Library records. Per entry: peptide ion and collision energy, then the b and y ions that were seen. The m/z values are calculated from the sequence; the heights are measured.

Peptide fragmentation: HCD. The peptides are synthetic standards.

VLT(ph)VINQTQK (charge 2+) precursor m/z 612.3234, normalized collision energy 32
147.113 45 y1
213.160 33 b2
275.171 16 y2
376.219 21 y3
394.174 17 b3
504.278 12 y4
618.321 64 y5
731.405 100 y6
830.473 35 y7
1011.487 9 y8

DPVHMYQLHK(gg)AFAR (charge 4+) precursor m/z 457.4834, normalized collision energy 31
175.119 23 y1
213.087 17 b2
246.156 26 y2
353.703 8 y5^2
393.224 36 y3
422.233 39 y6^2
449.214 17 b4
464.262 56 y4
478.775 23 y7^2
505.926 100 y11^3
538.949 30 y12^3
542.804 17 y8^2
571.300 27 y13^3
624.336 46 y9^2
689.856 70 y10^2
706.399 44 y5
758.385 25 y11^2
843.458 20 y6
956.542 10 y7

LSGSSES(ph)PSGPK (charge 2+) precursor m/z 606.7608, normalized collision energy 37
147.113 13 y1
201.123 42 b2
244.166 24 y2
301.187 30 y3
388.219 9 y4
434.676 6 y8^2
485.272 100 y5
652.270 20 y6
781.313 7 y7
868.345 22 y8
955.377 10 y9
1012.398 31 y10
1099.430 28 y11

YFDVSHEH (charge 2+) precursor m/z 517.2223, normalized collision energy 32
156.077 19 y1
285.119 18 y2
311.139 22 b2
422.178 21 y3
426.166 34 b3
435.691 17 y7^2
509.210 40 y4
608.279 32 y5
723.306 100 y6
870.374 48 y7

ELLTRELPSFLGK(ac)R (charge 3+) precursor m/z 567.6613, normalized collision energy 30
175.119 7 y1
243.134 12 b2
258.169 8 y4^2
331.703 6 y5^2
345.224 2 y2
371.708 1 b6^2
402.246 90 y3
423.745 43 y7^2
428.250 1 b7^2
476.777 1 b8^2
515.330 53 y4
613.367 5 b5
622.859 6 y10^2
662.398 35 y5
673.383 34 y11^2
729.925 100 y12^2
742.409 17 b6
749.430 42 y6
786.467 5 y13^2
846.483 69 y7
855.493 32 b7
959.567 1 y8
1039.578 9 b9
1186.647 10 b10

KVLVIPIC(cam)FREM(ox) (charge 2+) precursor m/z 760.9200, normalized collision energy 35
166.053 10 y1
228.171 15 b2
341.255 27 b3
440.323 36 b4
451.197 2 y3
484.720 10 y7^2
541.262 2 y8^2
553.407 25 b5
598.265 3 y4
758.296 5 y5
871.380 3 y6
968.433 100 y7
1081.517 25 y8
1180.585 11 y9
1293.669 8 y10

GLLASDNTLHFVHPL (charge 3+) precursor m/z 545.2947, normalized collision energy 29
132.102 30 y1
171.113 39 b2
229.155 100 y2
284.197 28 b3
355.234 4 b4
366.214 12 y3
375.208 2 y6^2
431.750 2 y7^2
465.282 3 y4
482.274 2 y8^2
539.296 10 y9^2
596.809 10 y10^2
612.350 10 y5
640.325 61 y11^2
675.844 77 y12^2
732.386 32 y13^2
749.409 14 y6
862.493 5 y7
963.541 2 y8
1077.584 1 y9
1279.643 2 y11

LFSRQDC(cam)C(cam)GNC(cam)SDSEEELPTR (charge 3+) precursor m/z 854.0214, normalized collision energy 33
175.119 11 y1
261.160 12 b2
276.167 5 y2
373.219 100 y3
486.303 40 y4
504.293 9 b4
615.346 31 y5
619.756 10 b10^2
632.352 6 b5
699.771 16 b11^2
744.389 46 y6
747.378 30 b6
873.431 33 y7
907.409 19 b7
960.463 53 y8
1067.440 15 b8
1075.490 40 y9
1124.461 15 b9
1150.452 18 y19^2
1162.522 45 y10
1238.504 25 b10
1322.553 18 y11
1398.535 2 b11

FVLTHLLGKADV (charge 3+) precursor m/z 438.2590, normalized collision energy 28
118.086 7 y1
233.113 9 y2
247.144 21 b2
299.671 2 b5^2
304.150 3 y3
426.751 69 y8^2
432.245 3 y4
477.274 40 y9^2
489.267 21 y5
533.816 100 y10^2
583.351 37 y11^2
598.345 4 b11^2
602.351 32 y6
715.435 25 y7
852.494 8 y8
953.541 5 y9